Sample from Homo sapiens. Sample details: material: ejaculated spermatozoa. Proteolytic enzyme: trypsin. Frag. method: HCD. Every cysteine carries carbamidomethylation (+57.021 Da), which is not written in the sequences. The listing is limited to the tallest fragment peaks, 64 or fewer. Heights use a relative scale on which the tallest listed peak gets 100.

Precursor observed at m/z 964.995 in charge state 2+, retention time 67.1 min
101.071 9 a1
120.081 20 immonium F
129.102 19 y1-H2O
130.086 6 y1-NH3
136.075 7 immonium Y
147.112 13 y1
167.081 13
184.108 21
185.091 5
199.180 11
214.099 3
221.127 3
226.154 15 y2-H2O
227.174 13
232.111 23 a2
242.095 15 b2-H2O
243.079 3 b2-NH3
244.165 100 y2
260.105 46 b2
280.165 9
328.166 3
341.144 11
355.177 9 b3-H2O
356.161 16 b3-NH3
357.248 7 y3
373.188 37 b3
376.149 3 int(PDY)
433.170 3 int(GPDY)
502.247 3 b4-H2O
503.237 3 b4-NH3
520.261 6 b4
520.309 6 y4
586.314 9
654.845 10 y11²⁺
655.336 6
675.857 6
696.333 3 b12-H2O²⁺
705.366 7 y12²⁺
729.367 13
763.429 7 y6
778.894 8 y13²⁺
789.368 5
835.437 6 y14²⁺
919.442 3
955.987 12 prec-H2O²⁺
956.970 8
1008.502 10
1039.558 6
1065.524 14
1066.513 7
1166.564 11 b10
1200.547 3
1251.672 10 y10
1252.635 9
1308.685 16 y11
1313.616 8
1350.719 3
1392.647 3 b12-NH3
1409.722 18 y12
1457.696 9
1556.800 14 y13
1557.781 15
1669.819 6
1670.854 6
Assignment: QMIFTGPDYIKDYLPK
Est. probability: 99%
Close rivals: none found
Modified residues: none